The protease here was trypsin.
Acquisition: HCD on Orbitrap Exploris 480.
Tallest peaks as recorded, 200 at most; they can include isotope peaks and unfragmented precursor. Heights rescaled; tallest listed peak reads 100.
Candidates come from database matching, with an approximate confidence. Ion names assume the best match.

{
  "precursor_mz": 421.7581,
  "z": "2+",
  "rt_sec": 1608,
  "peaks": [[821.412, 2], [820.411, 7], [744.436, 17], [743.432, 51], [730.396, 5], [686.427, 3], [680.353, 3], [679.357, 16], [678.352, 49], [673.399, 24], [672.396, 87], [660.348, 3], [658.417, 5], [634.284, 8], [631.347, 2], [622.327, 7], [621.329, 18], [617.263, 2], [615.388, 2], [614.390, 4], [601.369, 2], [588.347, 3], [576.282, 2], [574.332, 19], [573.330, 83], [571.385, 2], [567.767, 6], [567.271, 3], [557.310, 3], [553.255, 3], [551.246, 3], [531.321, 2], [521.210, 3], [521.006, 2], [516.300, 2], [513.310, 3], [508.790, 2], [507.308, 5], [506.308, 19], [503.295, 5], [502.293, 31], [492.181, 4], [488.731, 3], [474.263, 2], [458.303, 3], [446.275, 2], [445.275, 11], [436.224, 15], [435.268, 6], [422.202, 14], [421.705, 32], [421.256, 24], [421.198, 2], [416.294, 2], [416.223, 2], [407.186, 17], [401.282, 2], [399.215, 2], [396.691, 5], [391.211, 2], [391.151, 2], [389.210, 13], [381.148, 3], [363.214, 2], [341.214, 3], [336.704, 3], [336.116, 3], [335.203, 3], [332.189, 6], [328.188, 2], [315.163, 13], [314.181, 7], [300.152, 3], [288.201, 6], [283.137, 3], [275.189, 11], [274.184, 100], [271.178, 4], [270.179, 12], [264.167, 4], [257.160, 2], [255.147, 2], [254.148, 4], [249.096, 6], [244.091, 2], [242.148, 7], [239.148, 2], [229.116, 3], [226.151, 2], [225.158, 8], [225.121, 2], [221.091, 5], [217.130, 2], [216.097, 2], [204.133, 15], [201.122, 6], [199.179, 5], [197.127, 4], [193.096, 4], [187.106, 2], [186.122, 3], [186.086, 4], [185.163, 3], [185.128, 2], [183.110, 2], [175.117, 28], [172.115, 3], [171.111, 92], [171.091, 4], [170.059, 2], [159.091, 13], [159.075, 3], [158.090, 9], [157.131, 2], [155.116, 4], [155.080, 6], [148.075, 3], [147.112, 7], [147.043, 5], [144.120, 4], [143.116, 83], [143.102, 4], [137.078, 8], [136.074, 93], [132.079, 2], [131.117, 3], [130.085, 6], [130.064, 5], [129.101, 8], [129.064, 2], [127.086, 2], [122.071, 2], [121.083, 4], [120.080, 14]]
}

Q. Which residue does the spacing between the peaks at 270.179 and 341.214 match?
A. With a residue mass of 71.037, alanine (A) matches the gap of 71.035.

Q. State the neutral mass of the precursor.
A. It is 841.502 Da, since (m/z − 1.00728) × 2 gives that value.

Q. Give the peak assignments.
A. 143.116 a2; 144.120 a2 isotope; 157.131 int AI-CO; 158.090 y1-NH3; 171.111 b2; 172.115 b2 isotope; 175.117 y1; 185.128 int AI; 201.122 int ID-CO; 229.116 int ID; 242.148 int AVA; 257.160 y2-NH3; 270.179 b3; 274.184 y2; 275.189 y2 isotope; 300.152 int AID; 328.188 y6-NH3²⁺; 336.704 y6²⁺; 341.214 b4; 363.214 y7-H2O²⁺; 389.210 y3; 502.293 y4; 503.295 y4 isotope; 573.330 y5; 574.332 y5 isotope; 672.396 y6; 673.399 y6 isotope; 743.432 y7; 744.436 y7 isotope

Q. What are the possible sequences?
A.
- VAVAIDVR | 0.99

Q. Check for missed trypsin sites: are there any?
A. Count: 0.

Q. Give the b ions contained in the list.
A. b2, b3 and b4.

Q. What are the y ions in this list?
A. y1, y2, y3, y4, y5, y6 and y7.

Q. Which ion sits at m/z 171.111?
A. The peak at m/z 171.111 is b2: the first 2 residues (VA), charge 1+.